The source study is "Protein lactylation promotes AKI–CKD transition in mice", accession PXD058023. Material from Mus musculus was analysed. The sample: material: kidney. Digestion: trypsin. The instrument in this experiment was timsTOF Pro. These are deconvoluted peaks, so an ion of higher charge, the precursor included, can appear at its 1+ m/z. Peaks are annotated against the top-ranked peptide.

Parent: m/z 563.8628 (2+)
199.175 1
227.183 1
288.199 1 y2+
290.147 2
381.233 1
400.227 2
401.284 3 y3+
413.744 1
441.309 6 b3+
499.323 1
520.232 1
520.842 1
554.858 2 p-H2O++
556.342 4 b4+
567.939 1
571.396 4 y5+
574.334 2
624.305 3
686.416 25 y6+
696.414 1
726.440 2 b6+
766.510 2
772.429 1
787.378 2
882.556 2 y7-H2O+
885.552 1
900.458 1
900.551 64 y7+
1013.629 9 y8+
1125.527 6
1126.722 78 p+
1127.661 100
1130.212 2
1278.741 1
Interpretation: LIK[hydroxyisobutyryl]DGLIIR
How sure: 0.90
Mods: hydroxyisobutyrylation on K3; Elemental formula: C52H95N13O14; Calculated monoisotopic mass: 1125.7121 Da; Mass error: -1.0 ppm; Backbone bonds with an ion: 6 of 8; From protein: Large ribosomal subunit protein eL19 (Rpl19, P84099); Measured neutral mass: 1125.711 Da; Residues whose order the peaks leave open: G5-L6, I8-R9